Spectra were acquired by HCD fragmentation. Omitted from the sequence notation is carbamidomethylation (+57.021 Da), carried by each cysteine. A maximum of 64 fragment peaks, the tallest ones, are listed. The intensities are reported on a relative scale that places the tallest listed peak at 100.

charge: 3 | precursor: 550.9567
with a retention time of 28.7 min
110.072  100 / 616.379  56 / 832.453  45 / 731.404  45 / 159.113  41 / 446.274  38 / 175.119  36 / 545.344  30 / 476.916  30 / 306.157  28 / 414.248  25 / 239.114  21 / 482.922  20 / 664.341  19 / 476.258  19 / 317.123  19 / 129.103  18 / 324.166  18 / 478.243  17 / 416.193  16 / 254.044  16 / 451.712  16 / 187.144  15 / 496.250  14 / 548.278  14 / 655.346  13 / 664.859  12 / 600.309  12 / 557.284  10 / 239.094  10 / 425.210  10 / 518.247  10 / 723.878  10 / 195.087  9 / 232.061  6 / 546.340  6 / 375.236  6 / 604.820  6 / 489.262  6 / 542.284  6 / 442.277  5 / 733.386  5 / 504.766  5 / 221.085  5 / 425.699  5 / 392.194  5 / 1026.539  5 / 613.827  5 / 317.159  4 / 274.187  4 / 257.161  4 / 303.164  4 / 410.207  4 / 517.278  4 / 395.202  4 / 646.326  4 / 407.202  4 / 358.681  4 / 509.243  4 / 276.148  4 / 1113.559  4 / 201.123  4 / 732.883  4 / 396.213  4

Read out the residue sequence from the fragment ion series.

The 3+ precursor at m/z 550.9567 corresponds to a neutral mass of 1649.848 Da.

y-ion ladder, read starting at the C-terminus, from H2O plus a proton (19.018):
y1 175.119: +156.101 = R
y2 274.187: +99.068 = V
y3 375.236: +101.049 = T
y4 446.274: +71.038 = A
y5 545.344: +99.070 = V
y6 616.379: +71.035 = A
y7 731.404: +115.025 = a gap consistent with D
y8 832.453: +101.049 = T
y10 1026.539: +194.086 = a gap (could be G + H, or P + P, in either order)
y11 1113.559: +87.020 = S
Last y ion to whole peptide (MH+): 537.30 = a gap, not read here

Beginning at a proton (1.007), read the b ions from the N-terminus:
b? 324.166: +323.159 = a gap, not read here
b? 425.210: +101.044 = T

Joining the ladders at b 425.210 and y 1113.559: 113.09 = L/I

What the steps support is [323.159]TLS[194.086]T[115.025]AVATVR; they leave the rest open. Any L could be I.

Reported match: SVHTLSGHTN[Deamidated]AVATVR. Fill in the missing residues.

323.159 Da is SVH, whose residues add up to 323.159.
194.086 Da is GH, whose residues add up to 194.080.
115.025 Da is N[Deamidated], whose residues add up to 115.027.
Whole peptide: calculated 1649.849 Da, measured 1649.848.

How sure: near certain, 99%
Fragment annotation: imm(H) 110.072; y(6) 616.379; y(8) 832.453; y(7) 731.404; a(2) 159.113; y(4) 446.274; y(1) 175.119; y(5) 545.344; b(3)-H2O 306.157; int HT 239.114; y(13) 2+ 664.341; y(9)-H2O 2+ 476.258; b(3) 324.166; y(11)-H2O 2+ 548.278; y(13)-H2O 2+ 655.346; y(11) 2+ 557.284; b(4) 425.210; b(10) 2+ 518.247; y(14)-H2O 2+ 723.878; int GH 195.087; y(3) 375.236; y(12)-H2O 2+ 604.820; y(14) 2+ iso1 733.386; y(10)-H2O 2+ 504.766; y(10) 1026.539; y(12) 2+ 613.827; y(2) 274.187; y(2)-NH3 257.161; b(8) 2+ 410.207; int LSGH 395.202; b(4)-H2O 407.202; b(10)-H2O 2+ 509.243; y(11) 1113.559; int LS 201.123; y(14) 2+ 732.883